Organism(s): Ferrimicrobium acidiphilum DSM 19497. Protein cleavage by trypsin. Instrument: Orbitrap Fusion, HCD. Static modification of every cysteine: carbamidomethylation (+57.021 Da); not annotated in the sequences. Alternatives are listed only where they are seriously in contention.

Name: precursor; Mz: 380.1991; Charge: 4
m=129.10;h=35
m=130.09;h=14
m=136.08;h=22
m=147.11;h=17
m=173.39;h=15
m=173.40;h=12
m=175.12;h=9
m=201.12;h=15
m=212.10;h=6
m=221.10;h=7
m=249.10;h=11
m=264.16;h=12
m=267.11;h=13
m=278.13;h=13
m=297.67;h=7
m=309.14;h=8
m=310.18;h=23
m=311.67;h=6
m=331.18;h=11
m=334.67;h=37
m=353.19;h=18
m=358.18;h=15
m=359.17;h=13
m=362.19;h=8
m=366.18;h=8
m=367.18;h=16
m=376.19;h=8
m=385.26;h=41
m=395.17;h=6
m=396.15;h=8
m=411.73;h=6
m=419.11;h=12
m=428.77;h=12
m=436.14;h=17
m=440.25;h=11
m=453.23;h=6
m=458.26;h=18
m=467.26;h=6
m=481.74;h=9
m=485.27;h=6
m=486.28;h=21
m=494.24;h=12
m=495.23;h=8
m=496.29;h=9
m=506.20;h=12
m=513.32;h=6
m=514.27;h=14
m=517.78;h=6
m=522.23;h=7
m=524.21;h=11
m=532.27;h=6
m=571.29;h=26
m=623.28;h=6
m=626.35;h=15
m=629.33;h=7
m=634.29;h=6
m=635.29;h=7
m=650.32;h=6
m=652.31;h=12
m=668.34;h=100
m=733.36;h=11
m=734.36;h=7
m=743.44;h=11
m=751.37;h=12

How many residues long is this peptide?
13 residues long.

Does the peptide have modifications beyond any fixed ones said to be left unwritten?
Negative.

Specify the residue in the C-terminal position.
K (lysine).

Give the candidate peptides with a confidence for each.
#1 VEHEQKVPGGFYK, probability 0.99

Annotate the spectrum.
147.11 (y1), 310.18 (y2), 514.27 (y4), 571.29 (y5), 668.34 (y6), 334.67 (y6++), 366.18 (b3), 495.23 (b4), 623.28 (b5), 751.37 (b6), 376.19 (b6++), 129.10 (y1-H2O), 130.09 (y1-NH3), 733.36 (b6-H2O), 734.36 (b6-NH3), 367.18 (b6-H2O++), 201.12 (a2), 212.10 (PGG internal), 249.10 (EH-H2O internal), 267.11 (EH internal), 359.17 (PGGF internal), 395.17 (HEQ internal), 396.15 (EHE internal), 485.27 (EQKV internal), 522.23 (PGGFY internal), 524.21 (EHEQ internal), 136.08 (imm Y)

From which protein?
Cytochrome c oxidase subunit 1 (ctaD1, A0A0D8FWS3), residues 15 to 27.

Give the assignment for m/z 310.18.
Peak m/z 310.18 -> y2: the last 2 residues (YK), charge 1+.